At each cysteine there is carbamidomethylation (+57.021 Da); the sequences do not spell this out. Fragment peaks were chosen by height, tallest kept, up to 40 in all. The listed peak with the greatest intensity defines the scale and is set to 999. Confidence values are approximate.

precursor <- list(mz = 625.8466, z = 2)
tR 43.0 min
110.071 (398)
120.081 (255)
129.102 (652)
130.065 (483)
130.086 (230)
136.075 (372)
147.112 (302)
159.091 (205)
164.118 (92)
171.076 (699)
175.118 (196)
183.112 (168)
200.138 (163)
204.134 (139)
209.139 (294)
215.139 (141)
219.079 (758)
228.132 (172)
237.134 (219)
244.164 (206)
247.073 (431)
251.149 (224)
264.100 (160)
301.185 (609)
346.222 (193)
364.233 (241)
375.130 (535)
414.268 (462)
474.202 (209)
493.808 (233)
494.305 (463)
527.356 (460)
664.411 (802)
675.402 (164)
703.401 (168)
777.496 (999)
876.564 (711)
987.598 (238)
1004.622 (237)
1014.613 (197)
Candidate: DMQVLHLLGPK
Confidence in the match: 99%
Precursor error: -5.3 ppm
Explained intensity: 68%
Backbone bonds with an ion: 9 of 10
Taxon: Homo sapiens
Neutral mass: 1249.679 Da
What each peak is: 777.496 = y7 | 664.411 = y6 | 219.079 = a2 | 876.564 = y8 | 129.102 = y1-H2O | 301.185 = y3 | 375.130 = b3 | 494.305 = y9-NH3++ | 414.268 = y4 | 527.356 = y5 | 247.073 = b2 | 110.071 = H immonium | 147.112 = y1 | 364.233 = internal-LHL | 987.598 = y9-NH3 | 1004.622 = y9 | 130.086 = y1-NH3 | 251.149 = internal-LH | 474.202 = b4 | 244.164 = y2 | 228.132 = internal-QV | 200.138 = internal-QV-CO

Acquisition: Material from Homo sapiens was analysed. Acquired with HCD fragmentation.